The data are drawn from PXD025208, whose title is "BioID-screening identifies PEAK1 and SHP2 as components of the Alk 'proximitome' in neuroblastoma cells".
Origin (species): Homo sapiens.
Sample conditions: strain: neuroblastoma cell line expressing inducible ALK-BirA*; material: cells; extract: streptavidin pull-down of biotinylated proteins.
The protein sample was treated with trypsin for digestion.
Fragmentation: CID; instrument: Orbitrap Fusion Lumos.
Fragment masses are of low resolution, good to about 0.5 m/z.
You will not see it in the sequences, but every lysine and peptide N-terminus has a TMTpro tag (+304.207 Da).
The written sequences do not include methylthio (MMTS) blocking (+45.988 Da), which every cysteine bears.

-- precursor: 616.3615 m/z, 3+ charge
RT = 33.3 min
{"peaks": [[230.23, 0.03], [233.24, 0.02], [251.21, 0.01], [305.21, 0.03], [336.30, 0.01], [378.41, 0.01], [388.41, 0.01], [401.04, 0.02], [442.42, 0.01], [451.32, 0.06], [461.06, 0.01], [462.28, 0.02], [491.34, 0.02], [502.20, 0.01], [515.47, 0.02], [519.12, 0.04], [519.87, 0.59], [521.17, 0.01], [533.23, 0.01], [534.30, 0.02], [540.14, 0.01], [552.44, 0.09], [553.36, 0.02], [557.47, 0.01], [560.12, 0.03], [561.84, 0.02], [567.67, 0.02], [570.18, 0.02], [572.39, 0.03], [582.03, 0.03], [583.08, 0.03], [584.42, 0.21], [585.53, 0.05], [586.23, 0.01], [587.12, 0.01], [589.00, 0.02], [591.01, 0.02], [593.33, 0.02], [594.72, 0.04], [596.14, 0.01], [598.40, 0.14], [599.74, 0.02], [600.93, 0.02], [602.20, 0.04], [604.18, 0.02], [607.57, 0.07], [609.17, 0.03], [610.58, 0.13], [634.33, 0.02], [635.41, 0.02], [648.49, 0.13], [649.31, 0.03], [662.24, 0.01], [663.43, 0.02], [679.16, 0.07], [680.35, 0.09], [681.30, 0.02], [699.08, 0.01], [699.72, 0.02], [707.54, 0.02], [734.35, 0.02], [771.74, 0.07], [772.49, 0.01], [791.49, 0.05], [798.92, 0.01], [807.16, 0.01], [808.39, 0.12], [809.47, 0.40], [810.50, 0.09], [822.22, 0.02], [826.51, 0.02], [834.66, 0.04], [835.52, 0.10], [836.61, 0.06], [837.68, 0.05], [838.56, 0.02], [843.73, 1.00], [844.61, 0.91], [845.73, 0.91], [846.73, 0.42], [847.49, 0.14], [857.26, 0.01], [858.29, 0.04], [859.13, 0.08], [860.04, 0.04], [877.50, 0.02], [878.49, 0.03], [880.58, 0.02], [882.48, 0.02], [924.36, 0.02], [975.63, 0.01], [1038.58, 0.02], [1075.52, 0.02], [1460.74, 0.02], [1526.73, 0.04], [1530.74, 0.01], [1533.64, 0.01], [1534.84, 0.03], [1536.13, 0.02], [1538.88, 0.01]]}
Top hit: GEKDEQTK, 0.99
Explained intensity: 27%
Cleavages seen: 6 of 7
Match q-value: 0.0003
Protein match: Spartin (SPART, Q8N0X7)
Position in protein: 649-656
Measured neutral mass: 1846.063 Da
Order not shown by the fragments: G1-E2
Fragment matches: 451.32 y1, 462.28 b3^2, 491.34 b2, 519.87 b4^2, 552.44 y2, 553.36 y2 iso1, 584.42 b5^2, 610.58 p-H2O^3, 648.49 b6^2, 679.16 y6^2, 680.35 y3, 681.30 y3 iso1, 791.49 y4-H2O, 809.47 y4, 810.50 y4 iso1, 924.36 y5, 1038.58 b4